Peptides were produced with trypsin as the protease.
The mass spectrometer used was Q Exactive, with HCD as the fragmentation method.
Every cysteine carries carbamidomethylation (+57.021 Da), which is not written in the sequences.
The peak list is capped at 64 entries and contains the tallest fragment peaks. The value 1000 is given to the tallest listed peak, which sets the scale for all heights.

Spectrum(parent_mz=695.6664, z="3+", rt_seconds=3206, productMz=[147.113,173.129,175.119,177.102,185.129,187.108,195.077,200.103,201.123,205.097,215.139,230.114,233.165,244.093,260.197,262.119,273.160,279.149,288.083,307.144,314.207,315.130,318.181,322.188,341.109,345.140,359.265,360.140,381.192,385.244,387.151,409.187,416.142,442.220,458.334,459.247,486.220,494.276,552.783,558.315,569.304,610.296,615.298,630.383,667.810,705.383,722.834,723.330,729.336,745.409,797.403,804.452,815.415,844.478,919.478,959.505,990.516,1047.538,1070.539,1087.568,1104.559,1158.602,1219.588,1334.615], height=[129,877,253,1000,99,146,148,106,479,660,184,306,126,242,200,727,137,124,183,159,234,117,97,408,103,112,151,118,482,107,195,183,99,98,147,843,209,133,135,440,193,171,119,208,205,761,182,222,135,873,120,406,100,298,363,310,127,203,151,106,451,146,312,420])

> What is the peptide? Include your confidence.
GFGFITQDN[Deamidated]GGADVFVHFR [99%]

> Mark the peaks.
175.119 is y1, 177.102 is a2, 205.097 is b2, 215.139 is internal IT, 230.114 is internal TQ, 244.093 is internal QD, 262.119 is b3, 288.083 is internal DN[Deamidated]G, 318.181 is internal GFI, 322.188 is y2, 345.140 is internal TQD, 381.192 is a4, 409.187 is b4, 416.142 is internal QDN[Deamidated]G, 442.220 is y3-NH3, 459.247 is y3, 552.783 is y10²⁺, 558.315 is y4, 610.296 is y11²⁺, 667.810 is y12²⁺, 705.383 is y5, 722.834 is y13-H2O²⁺, 723.330 is y13-NH3²⁺, 804.452 is y6, 919.478 is y7, 990.516 is y8, 1047.538 is y9, 1104.559 is y10, 1219.588 is y11, 1334.615 is y12

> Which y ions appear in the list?
y1, y2, y3, y4, y5, y6, y7, y8, y9, y10, y11 and y12.

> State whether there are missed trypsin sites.
It has none.

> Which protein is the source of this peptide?
Cold shock-like protein CspG (cspG, B6ESU0), residues 16 to 34; the same sequence is also encoded elsewhere (other genes: 1).

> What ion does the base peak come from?
The ion a2 gives the peak at m/z 177.102; it corresponds to the first 2 residues (GF), charge 1+, minus CO.